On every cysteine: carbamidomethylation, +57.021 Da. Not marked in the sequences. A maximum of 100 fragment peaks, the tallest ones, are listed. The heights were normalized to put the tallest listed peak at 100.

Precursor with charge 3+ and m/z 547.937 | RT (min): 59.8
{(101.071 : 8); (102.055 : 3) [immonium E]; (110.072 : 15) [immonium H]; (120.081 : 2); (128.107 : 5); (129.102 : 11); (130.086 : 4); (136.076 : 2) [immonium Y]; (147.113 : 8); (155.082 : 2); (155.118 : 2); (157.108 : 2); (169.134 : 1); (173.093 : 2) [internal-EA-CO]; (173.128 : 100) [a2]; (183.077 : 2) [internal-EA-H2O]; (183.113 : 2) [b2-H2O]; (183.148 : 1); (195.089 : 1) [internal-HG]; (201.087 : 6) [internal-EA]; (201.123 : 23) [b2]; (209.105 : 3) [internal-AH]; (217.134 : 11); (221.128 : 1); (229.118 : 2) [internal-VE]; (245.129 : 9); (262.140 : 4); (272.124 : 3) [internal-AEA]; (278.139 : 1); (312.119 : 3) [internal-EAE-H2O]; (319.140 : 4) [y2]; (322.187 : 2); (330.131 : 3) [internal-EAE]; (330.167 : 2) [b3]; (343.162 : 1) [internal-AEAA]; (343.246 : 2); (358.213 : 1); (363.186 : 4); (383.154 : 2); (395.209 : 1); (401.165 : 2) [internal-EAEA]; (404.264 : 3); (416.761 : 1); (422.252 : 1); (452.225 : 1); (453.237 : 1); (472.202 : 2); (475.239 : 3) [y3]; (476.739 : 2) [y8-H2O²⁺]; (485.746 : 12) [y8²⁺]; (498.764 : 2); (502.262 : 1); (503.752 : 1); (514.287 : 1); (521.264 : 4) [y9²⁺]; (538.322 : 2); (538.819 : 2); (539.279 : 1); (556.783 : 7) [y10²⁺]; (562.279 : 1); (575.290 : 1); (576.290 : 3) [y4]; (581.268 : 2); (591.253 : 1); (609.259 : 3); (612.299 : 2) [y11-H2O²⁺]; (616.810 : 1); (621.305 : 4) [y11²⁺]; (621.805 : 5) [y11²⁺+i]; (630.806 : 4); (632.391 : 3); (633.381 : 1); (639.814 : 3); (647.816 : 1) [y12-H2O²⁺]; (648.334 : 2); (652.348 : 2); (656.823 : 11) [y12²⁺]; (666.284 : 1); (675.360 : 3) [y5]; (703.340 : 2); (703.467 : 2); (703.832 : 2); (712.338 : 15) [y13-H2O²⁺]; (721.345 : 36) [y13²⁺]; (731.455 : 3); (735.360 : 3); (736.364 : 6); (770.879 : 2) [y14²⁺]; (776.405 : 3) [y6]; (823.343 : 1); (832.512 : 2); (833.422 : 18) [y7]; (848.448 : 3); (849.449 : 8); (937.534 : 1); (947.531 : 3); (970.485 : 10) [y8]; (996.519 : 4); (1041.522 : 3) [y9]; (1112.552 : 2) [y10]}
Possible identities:
  TVEAEAAHGTVTRHY (confidence 0.99)
Formula: C70H108N22O24
Theoretical neutral mass: 1640.7907 Da
Matched intensity: 65%
Cleavages seen: 13 of 14
Source protein: Isocitrate dehydrogenase [NADP] cytoplasmic (IDH1, O75874)
Position in protein: 302-316
Observed mass: 1640.789 Da
Order not fixed by the main ion series: H14-Y15

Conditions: The sample was sourced from Homo sapiens. Fragmented by HCD.